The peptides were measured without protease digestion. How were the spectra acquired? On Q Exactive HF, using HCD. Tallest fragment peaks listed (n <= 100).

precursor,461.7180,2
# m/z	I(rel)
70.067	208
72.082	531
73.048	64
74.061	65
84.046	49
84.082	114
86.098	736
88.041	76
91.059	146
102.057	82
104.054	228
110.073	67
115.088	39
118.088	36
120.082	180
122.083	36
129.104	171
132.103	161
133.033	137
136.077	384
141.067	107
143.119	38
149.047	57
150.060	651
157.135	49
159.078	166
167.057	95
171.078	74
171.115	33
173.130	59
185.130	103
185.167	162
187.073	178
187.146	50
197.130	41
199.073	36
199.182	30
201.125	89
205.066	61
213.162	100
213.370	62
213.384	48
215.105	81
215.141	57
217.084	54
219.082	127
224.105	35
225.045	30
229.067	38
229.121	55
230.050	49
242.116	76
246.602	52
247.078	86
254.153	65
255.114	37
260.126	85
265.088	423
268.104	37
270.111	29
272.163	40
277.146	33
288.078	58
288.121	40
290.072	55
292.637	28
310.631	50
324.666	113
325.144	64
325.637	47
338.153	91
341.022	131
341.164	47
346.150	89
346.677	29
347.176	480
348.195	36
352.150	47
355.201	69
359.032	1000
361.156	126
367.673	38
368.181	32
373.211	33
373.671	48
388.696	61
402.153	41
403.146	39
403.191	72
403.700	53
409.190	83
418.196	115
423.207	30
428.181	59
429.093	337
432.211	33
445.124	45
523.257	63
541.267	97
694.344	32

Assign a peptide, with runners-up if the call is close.
- GETGTLVDM (near certain)

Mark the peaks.
72.082 immonium V, 74.061 immonium T, 84.046 immonium E-H2O, 86.098 immonium L/I, 88.041 immonium D, 102.057 immonium E, 104.054 immonium M, 150.060 y1, 159.078 a2, 187.073 b2, 247.078 y2-H2O, 254.153 GTL-H2O internal, 260.126 a3, 265.088 y2, 270.111 b3-H2O, 272.163 GTL internal, 288.121 b3, 346.150 y3-H2O, 373.211 TGTL internal, 428.181 b5-H2O, 541.267 b6-H2O

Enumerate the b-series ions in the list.
b2 and b3.

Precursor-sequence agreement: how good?
m/z calculated: 461.7130. Resulting error: +10.9 ppm.

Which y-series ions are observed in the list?
y1 and y2.